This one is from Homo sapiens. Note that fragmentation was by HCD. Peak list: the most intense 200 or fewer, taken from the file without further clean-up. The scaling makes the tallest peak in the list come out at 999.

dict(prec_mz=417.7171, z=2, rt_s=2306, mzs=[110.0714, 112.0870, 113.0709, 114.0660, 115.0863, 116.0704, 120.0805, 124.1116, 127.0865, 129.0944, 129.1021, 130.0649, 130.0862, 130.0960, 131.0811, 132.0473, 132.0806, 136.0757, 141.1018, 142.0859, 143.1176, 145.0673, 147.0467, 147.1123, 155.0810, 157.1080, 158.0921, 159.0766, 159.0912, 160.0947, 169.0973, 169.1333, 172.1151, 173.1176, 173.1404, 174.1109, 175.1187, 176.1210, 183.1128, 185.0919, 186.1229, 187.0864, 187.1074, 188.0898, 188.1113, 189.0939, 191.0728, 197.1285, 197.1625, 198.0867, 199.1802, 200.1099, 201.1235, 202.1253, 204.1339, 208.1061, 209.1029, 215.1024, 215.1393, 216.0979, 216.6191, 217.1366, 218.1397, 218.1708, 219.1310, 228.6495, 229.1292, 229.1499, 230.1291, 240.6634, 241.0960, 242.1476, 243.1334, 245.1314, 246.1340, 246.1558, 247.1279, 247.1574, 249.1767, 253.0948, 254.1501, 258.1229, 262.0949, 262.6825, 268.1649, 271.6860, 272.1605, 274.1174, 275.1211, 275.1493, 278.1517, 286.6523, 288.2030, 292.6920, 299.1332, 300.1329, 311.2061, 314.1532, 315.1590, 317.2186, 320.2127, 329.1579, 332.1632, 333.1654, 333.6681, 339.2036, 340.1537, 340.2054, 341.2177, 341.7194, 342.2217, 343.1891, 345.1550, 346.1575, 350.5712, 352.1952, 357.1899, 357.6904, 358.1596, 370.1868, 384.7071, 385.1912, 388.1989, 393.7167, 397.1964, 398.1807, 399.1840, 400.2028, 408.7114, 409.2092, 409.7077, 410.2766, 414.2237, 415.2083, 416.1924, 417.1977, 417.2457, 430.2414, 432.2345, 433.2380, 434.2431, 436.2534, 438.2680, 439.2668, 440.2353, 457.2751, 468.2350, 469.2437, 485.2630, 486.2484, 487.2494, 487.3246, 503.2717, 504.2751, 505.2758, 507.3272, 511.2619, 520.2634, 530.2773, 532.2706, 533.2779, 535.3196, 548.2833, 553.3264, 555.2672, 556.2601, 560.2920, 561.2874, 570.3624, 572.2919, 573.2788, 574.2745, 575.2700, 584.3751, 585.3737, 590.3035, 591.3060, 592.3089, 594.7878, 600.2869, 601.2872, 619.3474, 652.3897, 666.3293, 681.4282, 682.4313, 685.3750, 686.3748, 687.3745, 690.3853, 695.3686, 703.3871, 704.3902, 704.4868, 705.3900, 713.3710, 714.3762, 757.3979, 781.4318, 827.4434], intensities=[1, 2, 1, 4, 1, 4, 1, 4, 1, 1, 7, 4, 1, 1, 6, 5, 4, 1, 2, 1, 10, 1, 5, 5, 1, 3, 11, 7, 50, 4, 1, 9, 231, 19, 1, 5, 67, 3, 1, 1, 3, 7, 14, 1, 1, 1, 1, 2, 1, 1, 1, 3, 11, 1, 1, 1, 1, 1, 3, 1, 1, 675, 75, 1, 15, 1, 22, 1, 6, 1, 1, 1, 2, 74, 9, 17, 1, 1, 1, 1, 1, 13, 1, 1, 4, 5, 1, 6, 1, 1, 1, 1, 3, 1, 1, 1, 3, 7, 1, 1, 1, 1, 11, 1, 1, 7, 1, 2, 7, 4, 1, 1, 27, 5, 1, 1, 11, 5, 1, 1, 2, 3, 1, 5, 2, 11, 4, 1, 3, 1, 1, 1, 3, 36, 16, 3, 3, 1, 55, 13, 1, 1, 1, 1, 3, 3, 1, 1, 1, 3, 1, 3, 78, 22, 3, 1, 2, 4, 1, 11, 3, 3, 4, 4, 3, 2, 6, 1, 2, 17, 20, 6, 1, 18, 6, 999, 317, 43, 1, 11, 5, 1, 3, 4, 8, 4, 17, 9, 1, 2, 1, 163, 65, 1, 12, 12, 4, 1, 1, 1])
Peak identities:
mz,ion
112.0870,Imm-R-NH3
131.0811,internal SA-CO
157.1080,y1-H2O
158.0921,y1-NH3
159.0766,internal SA
159.0912,Imm-W
160.0947,Imm-W M+1
175.1187,y1
176.1210,y1 M+1
183.1128,internal IS-H2O
201.1235,internal IS
202.1253,internal IS M+1
217.1366,a2
218.1397,a2 M+1
229.1292,y2-NH3
230.1291,internal AW-CO
245.1314,b2
246.1340,b2 M+1
246.1558,y2
247.1574,y2 M+1
254.1501,internal ISA-H2O
258.1229,internal AW
272.1605,internal ISA
286.6523,y5-H2O(2+)
314.1532,b3-H2O
315.1590,b3-H2O M+1
329.1579,internal AWA
332.1632,b3
333.1654,b3 M+1
343.1891,y6-H2O(2+)
345.1550,internal SAW
346.1575,internal SAW M+1
352.1952,y6(2+)
385.1912,b4-H2O
408.7114,p-H2O(2+)
409.2092,p-H2O(2+) M+1
409.7077,p-H2O(2+) M+2
414.2237,y3-H2O
415.2083,y3-NH3
416.1924,internal SAWA
417.1977,internal SAWA M+1
432.2345,y3
433.2380,y3 M+1
434.2431,y3 M+2
485.2630,y4-H2O
486.2484,y4-NH3
487.2494,y4-NH3 M+1
503.2717,y4
504.2751,y4 M+1
505.2758,y4 M+2
572.2919,y5-H2O
573.2788,y5-NH3
590.3035,y5
591.3060,y5 M+1
592.3089,y5 M+2
685.3750,y6-H2O
686.3748,y6-H2O M+1
687.3745,y6-H2O M+2
703.3871,y6
704.3902,y6 M+1
705.3900,y6 M+2
Top candidate: MISAWAR
P(correct): 0.99
Other candidates: none
PTMs: none
Chemical formula: C37H59N11O9S
Calculated mass: 833.4218 Da
Precursor error: -2.6 ppm
Source protein: Importin-5 (IPO5, O00410)
Neutral mass: 833.420 Da
Residues the ladder does not order: none
Likely interfering peptide: LKQSLPPGLAVK [z=3] - y1 147.1123, y3 317.2186, b4 457.2751, y5 487.3246, b5 570.3624, y6 584.3751, y7 681.4282